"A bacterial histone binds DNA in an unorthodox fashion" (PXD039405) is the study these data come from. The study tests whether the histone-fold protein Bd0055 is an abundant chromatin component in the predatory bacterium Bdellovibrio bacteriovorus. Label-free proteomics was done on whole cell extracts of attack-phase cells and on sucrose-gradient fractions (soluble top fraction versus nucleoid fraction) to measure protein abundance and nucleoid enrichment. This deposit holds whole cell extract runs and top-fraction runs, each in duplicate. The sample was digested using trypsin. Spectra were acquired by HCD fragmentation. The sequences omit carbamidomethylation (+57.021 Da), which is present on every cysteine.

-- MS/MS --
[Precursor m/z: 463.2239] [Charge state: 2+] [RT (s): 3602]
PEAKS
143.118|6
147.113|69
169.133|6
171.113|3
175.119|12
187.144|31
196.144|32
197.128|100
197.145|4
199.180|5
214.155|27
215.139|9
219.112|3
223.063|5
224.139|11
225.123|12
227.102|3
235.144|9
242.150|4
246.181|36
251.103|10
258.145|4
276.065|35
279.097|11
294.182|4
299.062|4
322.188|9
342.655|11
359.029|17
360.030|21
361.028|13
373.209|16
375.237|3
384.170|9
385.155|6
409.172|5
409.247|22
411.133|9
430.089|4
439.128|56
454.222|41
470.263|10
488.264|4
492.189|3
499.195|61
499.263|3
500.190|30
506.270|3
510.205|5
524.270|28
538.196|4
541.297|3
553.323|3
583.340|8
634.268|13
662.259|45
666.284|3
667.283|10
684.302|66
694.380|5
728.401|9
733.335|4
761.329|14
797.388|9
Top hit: QICDYVK
Conf.: confident, 99%
Calculated monoisotopic mass: 924.4375 Da
Matched intensity: 58%
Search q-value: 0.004
Source protein: Xaa-Pro aminopeptidase (B9G79_17310, A0A1Z3NCK7)
Protein positions: 300-306
Protein's organism: Bdellovibrio bacteriovorus
Fragment annotation: 147.113 y(1), 684.302 y(5), 499.195 b(4)-H2O, 439.128 int. CDY, 662.259 b(5)-H2O, 454.222 p-H2O^2+, 246.181 y(2), 276.065 int. CD, 524.270 y(4), 214.155 a(2), 409.247 y(3), 761.329 b(6)-H2O, 225.123 b(2)-NH3, 279.097 int. DY, 342.655 y(5)^2+, 224.139 b(2)-H2O, 667.283 y(5)-NH3, 251.103 int. DY-CO, 797.388 y(6), 384.170 b(3)-H2O, 385.155 b(3)-NH3, 242.150 b(2), 538.196 int. CDYV, 666.284 y(5)-H2O